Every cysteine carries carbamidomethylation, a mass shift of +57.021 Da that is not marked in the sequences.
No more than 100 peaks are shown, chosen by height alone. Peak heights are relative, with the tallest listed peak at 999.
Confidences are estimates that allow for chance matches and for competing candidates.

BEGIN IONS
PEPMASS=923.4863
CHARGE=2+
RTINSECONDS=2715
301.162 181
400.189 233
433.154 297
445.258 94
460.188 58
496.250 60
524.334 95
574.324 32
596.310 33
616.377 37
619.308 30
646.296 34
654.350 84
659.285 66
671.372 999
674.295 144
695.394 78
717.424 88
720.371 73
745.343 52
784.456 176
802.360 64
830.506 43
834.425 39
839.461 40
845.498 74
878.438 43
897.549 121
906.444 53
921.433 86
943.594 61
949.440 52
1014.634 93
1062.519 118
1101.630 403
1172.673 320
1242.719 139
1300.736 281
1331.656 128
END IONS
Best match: [Formyl]-WAM[Oxidation]LGAAGFIIPEALNK
Probability correct: 65%
Lower-ranked matches: [Formyl]-W[Oxidation]AMLGAAGFIIPEALNK - 20%
Localization is not certain.
Peak annotations for the first candidate: b3 = 433.154; y5 = 574.324; y6-17 = 654.350; y6 = 671.372; b6 = 674.295; b7 = 745.343; y7 = 784.456; b8 = 802.360; y8 = 897.549; a9 = 921.433; b9 = 949.440; b10 = 1062.519; y10 = 1101.630; y11 = 1172.673; y13 = 1300.736

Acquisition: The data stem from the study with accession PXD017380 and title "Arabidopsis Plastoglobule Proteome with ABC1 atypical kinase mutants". The biological source of the sample is Arabidopsis thaliana. The sample: strain: Col-0; time: 2.5 weeks growth; medium: soil, 16 hour photoperiod. Proteins were proteolysed with trypsin. Acquisition instrument: Q Exactive.